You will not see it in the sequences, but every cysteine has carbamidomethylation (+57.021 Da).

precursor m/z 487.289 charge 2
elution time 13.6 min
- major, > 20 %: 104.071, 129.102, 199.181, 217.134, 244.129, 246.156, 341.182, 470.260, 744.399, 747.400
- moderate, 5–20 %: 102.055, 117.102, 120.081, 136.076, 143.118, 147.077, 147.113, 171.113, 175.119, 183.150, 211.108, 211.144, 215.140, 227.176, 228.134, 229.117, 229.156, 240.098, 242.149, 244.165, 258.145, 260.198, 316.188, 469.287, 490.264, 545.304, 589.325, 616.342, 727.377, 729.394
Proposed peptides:
1) LIGTVGSAQK: 0.90
Modifications: none | Formula: C42H76N12O14 | Calculated monoisotopic mass: 972.5604 Da | Bond coverage: 4 of 9 | Neutral mass: 972.563 Da
Peak assignments: 147.113 (y1), 490.264 (y5), 589.325 (y6), 747.400 (y8), 227.176 (b2), 129.102 (y1-H2O), 258.145 (y2-NH3), 729.394 (y8-H2O), 199.181 (a2)

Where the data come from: Enzymatic digestion was performed using trypsin. Acquisition details: instrument Orbitrap Exploris 240, fragmentation HCD.